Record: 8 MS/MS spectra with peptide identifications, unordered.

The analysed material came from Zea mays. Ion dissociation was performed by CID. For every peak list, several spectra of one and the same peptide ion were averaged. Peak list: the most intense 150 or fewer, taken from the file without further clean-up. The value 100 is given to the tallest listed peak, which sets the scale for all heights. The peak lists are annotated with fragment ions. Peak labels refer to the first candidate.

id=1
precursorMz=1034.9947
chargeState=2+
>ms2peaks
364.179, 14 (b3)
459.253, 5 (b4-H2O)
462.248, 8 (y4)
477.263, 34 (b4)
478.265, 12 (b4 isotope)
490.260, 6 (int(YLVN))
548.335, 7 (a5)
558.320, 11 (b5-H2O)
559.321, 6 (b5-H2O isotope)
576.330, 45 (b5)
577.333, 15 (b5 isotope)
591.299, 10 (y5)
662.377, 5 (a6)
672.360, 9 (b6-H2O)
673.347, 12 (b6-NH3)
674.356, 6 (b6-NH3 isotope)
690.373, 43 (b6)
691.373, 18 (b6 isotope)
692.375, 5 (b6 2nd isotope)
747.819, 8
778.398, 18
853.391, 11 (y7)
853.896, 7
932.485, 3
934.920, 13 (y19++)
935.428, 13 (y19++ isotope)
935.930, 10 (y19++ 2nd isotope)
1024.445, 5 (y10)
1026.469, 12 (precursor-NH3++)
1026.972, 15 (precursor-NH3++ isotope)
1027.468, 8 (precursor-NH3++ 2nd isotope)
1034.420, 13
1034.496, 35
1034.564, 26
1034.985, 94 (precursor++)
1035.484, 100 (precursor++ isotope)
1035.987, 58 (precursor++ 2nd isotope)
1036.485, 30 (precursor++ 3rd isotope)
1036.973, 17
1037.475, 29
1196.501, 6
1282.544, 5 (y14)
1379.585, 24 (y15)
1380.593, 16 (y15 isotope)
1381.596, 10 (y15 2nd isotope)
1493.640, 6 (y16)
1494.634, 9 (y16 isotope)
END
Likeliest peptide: TVYLVNPSGGGGGGFDESVEK
Probability: 0.99
Order not shown by the fragments: T1-V2, S8-G11, F15-D16, S18-K21

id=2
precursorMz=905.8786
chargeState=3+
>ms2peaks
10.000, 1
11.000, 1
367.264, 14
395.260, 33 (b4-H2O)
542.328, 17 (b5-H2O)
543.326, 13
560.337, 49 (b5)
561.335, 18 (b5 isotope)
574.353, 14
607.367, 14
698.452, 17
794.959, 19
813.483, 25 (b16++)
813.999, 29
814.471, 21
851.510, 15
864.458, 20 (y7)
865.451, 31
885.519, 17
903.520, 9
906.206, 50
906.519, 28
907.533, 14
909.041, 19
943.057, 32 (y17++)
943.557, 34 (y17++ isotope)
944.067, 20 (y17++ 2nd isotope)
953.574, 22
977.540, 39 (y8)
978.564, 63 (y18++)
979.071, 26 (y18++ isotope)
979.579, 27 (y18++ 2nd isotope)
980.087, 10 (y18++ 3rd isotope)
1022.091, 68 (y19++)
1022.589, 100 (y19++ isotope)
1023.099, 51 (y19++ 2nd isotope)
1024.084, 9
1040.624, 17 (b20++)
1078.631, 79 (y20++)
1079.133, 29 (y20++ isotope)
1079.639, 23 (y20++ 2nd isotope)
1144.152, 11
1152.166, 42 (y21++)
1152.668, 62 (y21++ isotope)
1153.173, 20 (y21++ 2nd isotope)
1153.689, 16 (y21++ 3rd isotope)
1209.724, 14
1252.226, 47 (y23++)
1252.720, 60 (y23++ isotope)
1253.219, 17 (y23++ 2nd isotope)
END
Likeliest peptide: VLSIFISAAILKLGQAILDLVFGWK
Probability: 0.90
Order not shown by the fragments: V1-L2, S3-I4, A9-A16, D19-L20, V21-K25

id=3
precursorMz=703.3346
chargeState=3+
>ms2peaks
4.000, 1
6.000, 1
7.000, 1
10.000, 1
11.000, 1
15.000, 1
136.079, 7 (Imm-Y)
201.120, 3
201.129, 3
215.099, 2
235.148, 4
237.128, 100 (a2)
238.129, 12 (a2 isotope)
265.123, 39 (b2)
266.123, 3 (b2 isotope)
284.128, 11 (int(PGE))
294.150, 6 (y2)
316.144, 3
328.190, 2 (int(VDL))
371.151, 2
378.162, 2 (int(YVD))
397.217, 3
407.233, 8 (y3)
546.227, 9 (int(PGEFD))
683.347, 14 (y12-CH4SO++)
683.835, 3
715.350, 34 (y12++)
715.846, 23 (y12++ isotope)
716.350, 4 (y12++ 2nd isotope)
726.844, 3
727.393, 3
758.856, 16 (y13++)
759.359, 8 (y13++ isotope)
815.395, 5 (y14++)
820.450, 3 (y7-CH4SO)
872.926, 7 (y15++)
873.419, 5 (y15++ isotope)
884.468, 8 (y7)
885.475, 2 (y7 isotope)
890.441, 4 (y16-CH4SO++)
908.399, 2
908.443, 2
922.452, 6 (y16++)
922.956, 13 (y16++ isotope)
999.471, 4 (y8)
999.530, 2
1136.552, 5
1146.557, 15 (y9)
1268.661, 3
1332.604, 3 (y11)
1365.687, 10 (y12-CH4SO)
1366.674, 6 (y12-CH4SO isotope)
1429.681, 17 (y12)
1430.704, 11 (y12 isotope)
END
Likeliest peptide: TYVDLSPGEFDSFKDIM[Oxidation]K
Probability: 0.99
Order not shown by the fragments: T1-Y2, G8-E9, S12-D15, M17-K18

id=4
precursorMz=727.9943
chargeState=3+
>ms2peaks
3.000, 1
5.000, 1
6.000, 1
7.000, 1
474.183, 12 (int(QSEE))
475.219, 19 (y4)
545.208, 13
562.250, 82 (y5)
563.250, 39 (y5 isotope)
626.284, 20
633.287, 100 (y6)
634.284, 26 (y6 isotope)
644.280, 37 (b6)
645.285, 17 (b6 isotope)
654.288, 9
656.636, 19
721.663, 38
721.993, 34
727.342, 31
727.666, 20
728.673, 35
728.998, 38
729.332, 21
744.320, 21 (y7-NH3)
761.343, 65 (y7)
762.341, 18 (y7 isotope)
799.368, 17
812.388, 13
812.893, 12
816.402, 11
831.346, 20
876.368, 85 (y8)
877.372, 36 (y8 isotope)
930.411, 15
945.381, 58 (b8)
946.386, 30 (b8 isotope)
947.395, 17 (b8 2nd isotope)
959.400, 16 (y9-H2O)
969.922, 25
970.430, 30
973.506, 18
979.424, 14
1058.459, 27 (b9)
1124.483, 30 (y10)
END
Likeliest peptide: VQSEEAWDLFTDQASNEGR
Probability: 0.90
Order not shown by the fragments: V1-A6, W7-D8, F10-T11, N16-R19

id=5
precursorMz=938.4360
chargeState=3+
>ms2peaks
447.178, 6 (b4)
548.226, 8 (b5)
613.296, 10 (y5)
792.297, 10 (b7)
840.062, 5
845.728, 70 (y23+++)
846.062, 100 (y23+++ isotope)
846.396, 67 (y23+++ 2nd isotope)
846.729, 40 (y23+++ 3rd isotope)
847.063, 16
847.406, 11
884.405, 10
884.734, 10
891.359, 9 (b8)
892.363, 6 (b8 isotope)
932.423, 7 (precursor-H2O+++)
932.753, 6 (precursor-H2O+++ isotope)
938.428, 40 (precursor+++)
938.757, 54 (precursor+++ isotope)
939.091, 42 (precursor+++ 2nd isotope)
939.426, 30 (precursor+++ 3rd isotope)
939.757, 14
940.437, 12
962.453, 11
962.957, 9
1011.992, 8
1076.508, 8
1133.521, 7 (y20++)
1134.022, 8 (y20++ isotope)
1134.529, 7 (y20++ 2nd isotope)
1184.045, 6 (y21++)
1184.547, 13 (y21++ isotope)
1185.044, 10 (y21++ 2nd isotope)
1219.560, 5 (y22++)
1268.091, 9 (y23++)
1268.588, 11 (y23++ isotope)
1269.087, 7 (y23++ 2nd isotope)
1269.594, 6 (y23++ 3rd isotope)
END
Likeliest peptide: YDPATDEVTEFSASSC[Carbamidomethyl]LTLLHSVDR
Probability: 0.90
Order not shown by the fragments: Y1-D2, D6-E7, T9-L20, H21-R25

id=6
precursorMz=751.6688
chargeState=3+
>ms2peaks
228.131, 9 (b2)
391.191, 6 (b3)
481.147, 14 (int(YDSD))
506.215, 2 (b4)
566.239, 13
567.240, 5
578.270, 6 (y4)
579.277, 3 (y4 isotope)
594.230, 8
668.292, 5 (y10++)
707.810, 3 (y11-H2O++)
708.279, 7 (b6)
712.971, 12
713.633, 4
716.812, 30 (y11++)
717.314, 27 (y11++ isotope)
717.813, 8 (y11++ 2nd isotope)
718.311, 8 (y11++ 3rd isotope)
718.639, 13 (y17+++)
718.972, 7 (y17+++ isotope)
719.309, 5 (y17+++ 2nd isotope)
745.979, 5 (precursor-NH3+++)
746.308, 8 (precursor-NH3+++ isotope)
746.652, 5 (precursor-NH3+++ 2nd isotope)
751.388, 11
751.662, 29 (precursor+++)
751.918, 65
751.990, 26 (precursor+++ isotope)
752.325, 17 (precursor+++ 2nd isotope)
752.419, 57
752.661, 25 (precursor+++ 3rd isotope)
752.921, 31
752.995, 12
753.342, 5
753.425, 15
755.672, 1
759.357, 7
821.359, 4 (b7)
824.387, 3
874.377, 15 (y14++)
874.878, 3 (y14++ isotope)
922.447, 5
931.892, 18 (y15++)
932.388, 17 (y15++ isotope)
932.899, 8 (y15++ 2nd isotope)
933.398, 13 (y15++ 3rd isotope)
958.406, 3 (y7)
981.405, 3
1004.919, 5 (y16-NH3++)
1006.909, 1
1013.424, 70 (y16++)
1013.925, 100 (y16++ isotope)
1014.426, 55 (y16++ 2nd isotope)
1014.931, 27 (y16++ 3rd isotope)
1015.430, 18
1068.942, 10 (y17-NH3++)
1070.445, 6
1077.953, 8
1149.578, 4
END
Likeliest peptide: VQYDSDIPTEFENHWNMK
Probability: 0.90
Order not shown by the fragments: S5-D6, T9-F11, E12-H14, W15-K18

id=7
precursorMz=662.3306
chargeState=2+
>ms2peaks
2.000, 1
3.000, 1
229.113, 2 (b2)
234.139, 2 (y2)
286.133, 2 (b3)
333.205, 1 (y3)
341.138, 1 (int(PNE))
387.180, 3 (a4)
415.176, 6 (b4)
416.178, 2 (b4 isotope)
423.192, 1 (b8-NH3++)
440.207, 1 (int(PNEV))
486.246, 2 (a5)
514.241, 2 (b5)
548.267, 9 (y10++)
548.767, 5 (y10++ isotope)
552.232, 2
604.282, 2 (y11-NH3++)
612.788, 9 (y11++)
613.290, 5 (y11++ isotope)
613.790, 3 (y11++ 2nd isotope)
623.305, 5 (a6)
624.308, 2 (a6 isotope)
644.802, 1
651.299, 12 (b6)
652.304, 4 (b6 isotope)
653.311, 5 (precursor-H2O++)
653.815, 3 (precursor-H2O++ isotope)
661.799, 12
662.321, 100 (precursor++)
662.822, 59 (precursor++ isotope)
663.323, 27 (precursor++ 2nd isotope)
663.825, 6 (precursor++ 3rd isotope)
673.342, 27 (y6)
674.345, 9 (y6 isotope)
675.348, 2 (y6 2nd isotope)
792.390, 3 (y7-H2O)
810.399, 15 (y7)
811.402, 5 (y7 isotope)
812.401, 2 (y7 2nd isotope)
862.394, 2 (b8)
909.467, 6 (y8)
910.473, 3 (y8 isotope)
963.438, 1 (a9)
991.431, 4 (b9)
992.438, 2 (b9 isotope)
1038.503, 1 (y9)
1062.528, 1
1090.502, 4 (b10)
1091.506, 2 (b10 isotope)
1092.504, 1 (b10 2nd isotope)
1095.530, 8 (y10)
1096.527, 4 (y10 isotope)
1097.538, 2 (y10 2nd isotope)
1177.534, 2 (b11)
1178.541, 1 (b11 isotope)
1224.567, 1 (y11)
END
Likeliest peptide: VEGEVHPNEVSK
Probability: 0.99
Order not shown by the fragments: P7-N8

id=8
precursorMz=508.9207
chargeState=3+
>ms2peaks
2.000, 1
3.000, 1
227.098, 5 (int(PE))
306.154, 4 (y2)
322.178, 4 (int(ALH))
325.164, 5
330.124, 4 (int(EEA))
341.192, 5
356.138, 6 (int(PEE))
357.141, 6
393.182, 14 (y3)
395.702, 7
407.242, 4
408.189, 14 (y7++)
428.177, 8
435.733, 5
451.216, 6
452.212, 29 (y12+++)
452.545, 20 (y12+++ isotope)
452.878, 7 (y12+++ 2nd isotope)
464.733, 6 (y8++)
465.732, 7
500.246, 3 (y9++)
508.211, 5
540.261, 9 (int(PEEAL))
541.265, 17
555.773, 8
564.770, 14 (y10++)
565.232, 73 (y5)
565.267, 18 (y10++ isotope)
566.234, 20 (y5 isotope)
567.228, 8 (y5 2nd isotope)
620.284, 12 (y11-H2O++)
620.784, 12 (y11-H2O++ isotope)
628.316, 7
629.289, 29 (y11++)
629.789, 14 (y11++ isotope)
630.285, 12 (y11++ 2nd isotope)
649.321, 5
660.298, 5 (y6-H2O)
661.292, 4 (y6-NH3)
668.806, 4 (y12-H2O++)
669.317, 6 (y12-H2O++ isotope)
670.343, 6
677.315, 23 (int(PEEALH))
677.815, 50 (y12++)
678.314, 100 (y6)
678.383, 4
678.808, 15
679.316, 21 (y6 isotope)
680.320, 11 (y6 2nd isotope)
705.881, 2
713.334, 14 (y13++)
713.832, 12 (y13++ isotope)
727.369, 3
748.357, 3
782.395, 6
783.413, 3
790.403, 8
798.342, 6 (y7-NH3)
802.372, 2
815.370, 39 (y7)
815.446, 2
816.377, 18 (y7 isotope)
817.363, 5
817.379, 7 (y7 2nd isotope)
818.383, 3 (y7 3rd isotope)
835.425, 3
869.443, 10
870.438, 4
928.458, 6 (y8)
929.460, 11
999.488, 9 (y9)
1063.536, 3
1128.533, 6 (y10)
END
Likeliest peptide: VAPEEALHIGDSMR
Probability: 0.99
Order not shown by the fragments: G10-D11, M13-R14